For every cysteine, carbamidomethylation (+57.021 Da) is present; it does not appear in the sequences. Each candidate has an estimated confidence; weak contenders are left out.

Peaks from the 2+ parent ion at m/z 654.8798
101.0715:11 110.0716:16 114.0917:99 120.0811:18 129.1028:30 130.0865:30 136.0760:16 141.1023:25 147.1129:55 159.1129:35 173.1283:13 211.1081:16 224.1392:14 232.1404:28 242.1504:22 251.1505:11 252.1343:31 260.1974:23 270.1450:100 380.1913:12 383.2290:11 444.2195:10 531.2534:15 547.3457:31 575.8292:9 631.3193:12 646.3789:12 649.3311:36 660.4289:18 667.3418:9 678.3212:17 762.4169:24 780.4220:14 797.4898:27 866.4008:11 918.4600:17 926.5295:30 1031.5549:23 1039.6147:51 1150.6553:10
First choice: (+42.01)-VQIEHISSLIK
Assignment confidence: 0.90
Modified residues: acetylation on the N-terminus
Molecular formula: C59H101N15O18
Monoisotopic mass: 1307.7449 Da
Cleavages seen: 7 of 10
Protein: 26S proteasome non-ATPase regulatory subunit 11 (PSMD11, O00231)
Residues the ladder does not order: V1-Q2, S7-L9
Assignments: imm. Q at 101.07 | imm. H at 110.07 | a1 at 114.09 | y1-H2O at 129.10 | y1-NH3 at 130.09 | y1 at 147.11 | a2 at 242.15 | internal HI at 251.15 | b2-H2O at 252.13 | y2 at 260.20 | b2 at 270.15 | internal IEH at 380.19 | b3 at 383.23 | y5 at 547.35 | y10-NH3²⁺ at 575.83 | b5-H2O at 631.32 | b5 at 649.33 | y6 at 660.43 | b6 at 762.42 | y7 at 797.49 | b8-H2O at 918.46 | y8 at 926.53 | b9-H2O at 1031.55 | y9 at 1039.61 | y10-NH3 at 1150.66

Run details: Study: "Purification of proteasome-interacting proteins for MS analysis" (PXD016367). The sample was obtained from Homo sapiens. Sample details: strain: HCT116; material: cells; genotype: PSMD6-EGFP-3xFLAG knock-in (homozygous); treatment: formaldehyde cross-linking 0.2%; extract: anti-FLAG pull-down, FLAG peptide elution. Peptides were produced with trypsin as the protease. How were the spectra acquired? On Q Exactive, using HCD.